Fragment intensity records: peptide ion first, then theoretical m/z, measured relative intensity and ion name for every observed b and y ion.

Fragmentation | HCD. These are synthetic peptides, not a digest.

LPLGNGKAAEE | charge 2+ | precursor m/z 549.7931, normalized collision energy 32
- 148.060:9 y1
- 211.144:32 b2
- 277.103:3 y2
- 324.228:4 b3
- 348.140:1 y3
- 381.250:2 b4
- 444.725:2 y9^2+
- 476.267:3 b10^2+
- 493.251:100 y10^2+
- 495.293:1 b5
- 547.272:2 y5
- 552.314:1 b6
- 604.294:8 y6
- 680.409:2 b7
- 718.337:6 y7
- 751.446:2 b8
- 775.358:46 y8
- 822.483:4 b9
- 888.442:31 y9
- 951.526:3 b10
- 985.495:10 y10

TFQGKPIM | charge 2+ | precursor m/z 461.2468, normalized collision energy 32
- 150.058:100 y1
- 249.123:3 b2
- 263.142:5 y2
- 281.653:9 b5^2+
- 360.195:2 y3
- 434.203:5 b4
- 562.298:72 b5
- 659.351:9 b6
- 772.435:25 b7

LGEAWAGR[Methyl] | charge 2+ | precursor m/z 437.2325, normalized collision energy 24
- 171.113:46 b2
- 189.135:9 y1
- 246.156:23 y2
- 252.140:8 y4^2+
- 287.658:3 y5^2+
- 300.155:34 b3
- 317.193:56 y3
- 352.180:4 y6^2+
- 371.193:22 b4
- 503.272:94 y4
- 557.272:5 b5
- 574.310:85 y5
- 628.309:3 b6
- 685.330:4 b7
- 703.352:40 y6
- 760.374:100 y7

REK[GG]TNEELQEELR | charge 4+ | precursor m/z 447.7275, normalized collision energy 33
- 175.119:46 y1
- 264.648:3 b3^2+
- 286.151:12 b2
- 288.203:67 y2
- 315.172:5 b4^2+
- 372.193:10 b5^2+
- 394.219:9 y6^2+
- 417.246:53 y3
- 436.715:23 b6^2+
- 501.236:21 b7^2+
- 523.262:14 y8^2+
- 528.289:33 b3
- 546.288:100 y4
- 557.778:11 b8^2+
- 629.337:11 b4
- 674.347:30 y5
- 743.379:13 b5
- 787.431:4 y6
- 872.422:14 b6
- 1001.465:26 b7
- 1114.549:4 b8

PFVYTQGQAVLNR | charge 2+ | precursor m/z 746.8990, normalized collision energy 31
- 175.119:6 y1
- 245.128:100 b2
- 289.162:5 y2
- 344.197:46 b3
- 402.246:14 y3
- 443.249:1 y8^2+
- 501.314:6 y4
- 507.260:6 b4
- 572.352:11 y5
- 575.304:1 y10^2+
- 608.308:4 b5
- 698.373:2 y12^2+
- 700.410:7 y6
- 736.366:2 b6
- 757.432:40 y7
- 793.388:1 b7
- 885.490:30 y8
- 986.538:51 y9
- 1091.552:2 b10
- 1149.601:62 y10
- 1248.670:30 y11
- 1395.738:5 y12

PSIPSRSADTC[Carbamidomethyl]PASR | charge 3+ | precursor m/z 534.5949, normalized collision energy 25
- 185.092:13 b2
- 298.176:7 b3
- 430.241:6 y4
- 456.233:2 b9^2+
- 586.772:1 b11^2+
- 604.278:1 y11^2+
- 652.804:100 y12^2+
- 691.319:4 y6
- 709.346:20 y13^2+
- 752.862:28 y14^2+

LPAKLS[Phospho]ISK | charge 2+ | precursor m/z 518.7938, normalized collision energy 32
- 147.113:33 y1
- 211.144:22 b2
- 234.145:16 y2
- 282.181:4 b3
- 347.229:6 y3
- 410.276:8 b4
- 462.252:100 y8^2+
- 514.227:6 y4
- 523.360:3 b5
- 627.311:4 y5
- 755.406:32 y6
- 826.443:23 y7
- 923.496:22 y8

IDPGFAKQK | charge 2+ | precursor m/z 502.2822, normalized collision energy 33
- 147.113:8 y1
- 229.118:11 b2
- 275.171:4 y2
- 339.700:2 y6^2+
- 388.227:100 y7^2+
- 403.266:5 y3
- 445.740:6 y8^2+
- 474.303:8 y4
- 621.372:10 y5
- 678.393:26 y6
- 775.446:33 y7
- 890.473:3 y8

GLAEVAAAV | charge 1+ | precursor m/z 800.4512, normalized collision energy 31
- 118.086:2 y1
- 171.113:26 b2
- 189.123:13 y2
- 242.150:84 b3
- 260.160:6 y3
- 331.198:5 y4
- 371.193:100 b4
- 430.266:4 y5
- 470.261:30 b5
- 541.298:43 b6
- 612.335:40 b7
- 683.372:12 b8

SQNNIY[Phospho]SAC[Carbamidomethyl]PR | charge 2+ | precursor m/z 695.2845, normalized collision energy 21
- 175.119:2 y1
- 216.098:31 b2
- 272.172:26 y2
- 330.141:7 b3
- 432.202:19 y3
- 444.184:16 b4
- 503.239:5 y4
- 530.718:2 y8^2+
- 557.268:31 b5
- 587.739:42 y9^2+
- 590.271:25 y5
- 651.768:2 y10^2+
- 800.297:10 b6
- 833.301:100 y6
- 946.385:27 y7
- 958.367:3 b8
- 1060.428:22 y8
- 1118.397:10 b9
- 1174.471:35 y9

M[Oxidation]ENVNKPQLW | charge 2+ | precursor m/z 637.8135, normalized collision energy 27
- 205.097:98 y1
- 277.085:84 b2
- 318.181:64 y2
- 391.128:59 b3
- 415.197:2 b7^2+
- 446.240:4 y3
- 479.227:25 b8^2+
- 490.197:70 b4
- 535.769:54 b9^2+
- 543.293:88 y4
- 604.240:27 b5
- 671.388:34 y5
- 732.334:15 b6
- 785.430:100 y6
- 829.387:3 b7
- 884.499:41 y7
- 957.446:52 b8
- 998.542:81 y8
- 1070.530:47 b9
- 1127.584:14 y9

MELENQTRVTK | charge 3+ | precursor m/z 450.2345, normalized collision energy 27
- 147.113:7 y1
- 248.160:6 y2
- 261.090:26 b2
- 347.229:2 y3
- 423.743:17 y7^2+
- 488.265:26 y8^2+
- 503.330:3 y4
- 544.807:100 y9^2+
- 604.378:8 y5
- 609.328:69 y10^2+
- 732.436:5 y6
- 846.479:13 y7
- 975.522:6 y8